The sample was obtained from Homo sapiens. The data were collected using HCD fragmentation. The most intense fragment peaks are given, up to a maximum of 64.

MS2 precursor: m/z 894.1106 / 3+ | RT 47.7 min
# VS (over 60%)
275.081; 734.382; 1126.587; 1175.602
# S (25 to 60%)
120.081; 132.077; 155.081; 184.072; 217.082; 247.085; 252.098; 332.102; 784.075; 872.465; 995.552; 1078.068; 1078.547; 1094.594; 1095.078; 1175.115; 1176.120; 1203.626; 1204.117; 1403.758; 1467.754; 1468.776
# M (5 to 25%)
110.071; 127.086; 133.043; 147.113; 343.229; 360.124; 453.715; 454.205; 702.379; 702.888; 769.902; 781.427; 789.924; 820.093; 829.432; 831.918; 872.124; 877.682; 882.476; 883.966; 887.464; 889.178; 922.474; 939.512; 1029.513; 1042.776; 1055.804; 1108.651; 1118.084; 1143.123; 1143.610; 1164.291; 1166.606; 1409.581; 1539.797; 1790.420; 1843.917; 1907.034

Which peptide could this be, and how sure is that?
NC[Carbamidomethyl]GPPPTLSFAAPM[Oxidation]DITLTETRFK [firm]

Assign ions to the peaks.
y20 2+: 1126.587
b2: 275.081
y12 2+: 734.382
y12: 1467.754
Imm-F: 120.081
b3: 332.102
y8: 995.552
y19 2+: 1078.068
y20-CH4SO 2+: 1094.594
a2: 247.085
y22 2+: 1203.626
y12-CH4SO: 1403.758
internal GP: 155.081
y21 2+: 1175.115
y6: 781.427
y21-CH4SO 2+: 1143.123
y1: 147.113
internal PM[Oxidation]D: 360.124
y18 2+: 1029.513
y16: 1843.917
internal GP-CO: 127.086
y16 2+: 922.474
y20-NH3 2+: 1118.084
y13 2+: 769.902
y12-CH4SO 2+: 702.379
y21-NH3 2+: 1166.606
Imm-C(cam): 133.043
y9: 1108.651

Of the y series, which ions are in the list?
y1, y6, y8, y9, y12, y13, y16, y18, y19, y20, y21 and y22.

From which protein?
C4b-binding protein alpha chain (C4BPA, P04003), residues 49 to 72.

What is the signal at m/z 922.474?
You are looking at y16 2+ at m/z 922.474, which corresponds to the last 16 residues (SFAAPMDITLTETRFK), charge 2+.